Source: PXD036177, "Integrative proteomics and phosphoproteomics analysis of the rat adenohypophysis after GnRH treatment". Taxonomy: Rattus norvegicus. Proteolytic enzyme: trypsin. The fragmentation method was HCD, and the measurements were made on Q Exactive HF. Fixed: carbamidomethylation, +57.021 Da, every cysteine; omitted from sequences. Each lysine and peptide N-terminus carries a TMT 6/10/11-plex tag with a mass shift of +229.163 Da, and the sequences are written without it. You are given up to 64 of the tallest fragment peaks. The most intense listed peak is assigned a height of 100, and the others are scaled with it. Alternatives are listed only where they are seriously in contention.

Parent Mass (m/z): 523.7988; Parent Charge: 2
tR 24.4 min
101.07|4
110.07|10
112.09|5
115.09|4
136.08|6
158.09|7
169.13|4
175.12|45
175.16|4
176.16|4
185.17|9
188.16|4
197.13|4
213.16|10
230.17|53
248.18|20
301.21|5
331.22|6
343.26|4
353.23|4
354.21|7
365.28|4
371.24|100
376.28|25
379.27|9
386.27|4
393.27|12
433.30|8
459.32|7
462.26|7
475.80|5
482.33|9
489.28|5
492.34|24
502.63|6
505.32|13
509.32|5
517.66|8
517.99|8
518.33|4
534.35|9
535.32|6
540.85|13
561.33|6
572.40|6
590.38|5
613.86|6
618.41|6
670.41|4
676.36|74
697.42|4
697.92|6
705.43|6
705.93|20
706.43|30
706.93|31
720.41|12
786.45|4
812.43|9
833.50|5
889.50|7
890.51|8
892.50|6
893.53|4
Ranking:
* TMVDPVR - 0.80
Neutral mass: 1045.583 Da
Annotation:
  112.09 immonium R-NH3
  158.09 y1-NH3
  175.12 y1
  230.17 intact tag
  331.22 b1
  353.23 y3-H2O
  354.21 y3-NH3
  371.24 y3
  462.26 b2
  561.33 b3
  676.36 b4